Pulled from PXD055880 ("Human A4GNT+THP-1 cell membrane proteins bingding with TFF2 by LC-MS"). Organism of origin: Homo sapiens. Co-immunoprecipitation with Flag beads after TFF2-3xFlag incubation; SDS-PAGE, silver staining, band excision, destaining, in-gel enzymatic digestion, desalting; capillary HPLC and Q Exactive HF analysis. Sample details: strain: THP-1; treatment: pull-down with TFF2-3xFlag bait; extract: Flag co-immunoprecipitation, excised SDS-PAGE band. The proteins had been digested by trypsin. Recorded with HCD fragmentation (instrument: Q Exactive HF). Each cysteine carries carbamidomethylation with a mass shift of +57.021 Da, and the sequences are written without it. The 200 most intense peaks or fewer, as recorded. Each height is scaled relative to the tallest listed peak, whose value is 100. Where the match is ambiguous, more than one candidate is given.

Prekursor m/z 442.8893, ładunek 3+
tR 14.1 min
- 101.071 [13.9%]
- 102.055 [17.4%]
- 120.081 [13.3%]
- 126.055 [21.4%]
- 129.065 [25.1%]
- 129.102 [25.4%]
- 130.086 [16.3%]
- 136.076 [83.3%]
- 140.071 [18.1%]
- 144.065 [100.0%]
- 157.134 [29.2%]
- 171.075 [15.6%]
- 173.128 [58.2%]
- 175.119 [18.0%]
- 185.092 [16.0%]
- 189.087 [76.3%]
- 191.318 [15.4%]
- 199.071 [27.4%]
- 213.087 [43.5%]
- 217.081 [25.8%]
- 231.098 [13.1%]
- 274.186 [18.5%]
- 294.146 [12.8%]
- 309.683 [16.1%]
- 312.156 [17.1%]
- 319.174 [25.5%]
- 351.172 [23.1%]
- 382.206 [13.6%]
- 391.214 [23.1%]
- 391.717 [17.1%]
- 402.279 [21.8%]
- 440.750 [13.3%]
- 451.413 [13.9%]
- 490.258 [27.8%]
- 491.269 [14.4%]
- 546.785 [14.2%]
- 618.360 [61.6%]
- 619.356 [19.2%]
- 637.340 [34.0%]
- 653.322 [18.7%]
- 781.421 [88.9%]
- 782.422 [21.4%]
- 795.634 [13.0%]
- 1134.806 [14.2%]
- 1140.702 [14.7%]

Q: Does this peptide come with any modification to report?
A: No reportable modification.

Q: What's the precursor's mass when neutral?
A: Using (m/z − 1.00728) × 3, the mass is 1325.646 Da.

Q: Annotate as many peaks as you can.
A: 781.42: y6; 136.08: Y immonium; 189.09: a2; 618.36: y5; 213.09: int TE-H2O; 199.07: b2-H2O; 217.08: b2; 129.10: y1-H2O; 391.21: y6²⁺; 402.28: y3; 782.42: y6+i; 102.06: E immonium; 391.72: y6²⁺+i; 130.09: y1-NH3; 309.68: y5²⁺; 491.27: y8²⁺; 546.79: y9-H2O²⁺; 382.21: y6-H2O²⁺; 440.75: y7²⁺; 231.10: int TE

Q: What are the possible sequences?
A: DTETVYSEVRK (confidence 0.99)

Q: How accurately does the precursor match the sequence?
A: The m/z should be 442.8894 in theory, so the error is -0.2 ppm.